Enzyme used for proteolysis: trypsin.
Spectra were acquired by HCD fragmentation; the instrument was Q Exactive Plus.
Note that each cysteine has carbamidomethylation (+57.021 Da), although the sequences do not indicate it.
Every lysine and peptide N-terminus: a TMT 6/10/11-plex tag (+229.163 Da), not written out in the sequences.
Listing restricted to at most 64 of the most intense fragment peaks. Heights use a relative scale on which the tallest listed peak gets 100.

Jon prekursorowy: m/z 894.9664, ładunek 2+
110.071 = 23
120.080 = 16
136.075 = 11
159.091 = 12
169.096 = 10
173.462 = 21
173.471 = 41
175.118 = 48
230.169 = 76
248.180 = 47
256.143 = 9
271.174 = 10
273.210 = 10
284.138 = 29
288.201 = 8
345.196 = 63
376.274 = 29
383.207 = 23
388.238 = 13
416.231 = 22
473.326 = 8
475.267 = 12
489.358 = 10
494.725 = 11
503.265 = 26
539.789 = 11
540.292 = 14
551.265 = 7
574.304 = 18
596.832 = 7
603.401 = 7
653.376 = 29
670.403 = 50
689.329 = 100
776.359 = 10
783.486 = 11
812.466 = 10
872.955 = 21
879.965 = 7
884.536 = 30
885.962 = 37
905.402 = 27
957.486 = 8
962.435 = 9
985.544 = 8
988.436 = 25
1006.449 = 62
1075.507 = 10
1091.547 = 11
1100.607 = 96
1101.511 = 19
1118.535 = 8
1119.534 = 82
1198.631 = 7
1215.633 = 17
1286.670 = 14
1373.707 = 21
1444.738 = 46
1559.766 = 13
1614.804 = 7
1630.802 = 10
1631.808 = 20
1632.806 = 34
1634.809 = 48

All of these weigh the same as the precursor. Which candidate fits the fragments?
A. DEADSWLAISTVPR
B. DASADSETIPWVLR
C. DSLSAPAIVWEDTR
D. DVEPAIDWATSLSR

Which one? B, DASADSETIPWVLR. b and y ions that find a matching peak: 4 for A, 20 for B, 4 for C and 4 for D.

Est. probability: 99%
Assignments:
* 175.118 = y1 +R
* 288.201 = y2 +L
* 670.403 = y5 +PWV
* 783.486 = y6 +I
* 884.536 = y7 +T
* 1100.607 = y9 +SE
* 1215.633 = y10 +D
* 1286.670 = y11 +A
* 1373.707 = y12 +S
* 1444.738 = y13 +A
* 345.196 = b1 +D
* 416.231 = b2 +A
* 503.265 = b3 +S
* 574.304 = b4 +A
* 689.329 = b5 +D
* 776.359 = b6 +S
* 905.402 = b7 +E
* 1006.449 = b8 +T
* 1119.534 = b9 +I
* 1614.804 = b13
* 271.174 = y2-NH3
* 653.376 = y5-NH3
* 988.436 = b8-H2O
* 388.238 = a2
* 475.267 = a3
* 885.962 = parent-H2O^2
* 256.143 = PW-CO internal
* 284.138 = PW internal
* 383.207 = PWV internal
* 159.091 = imm. W
* 230.169 = intact tag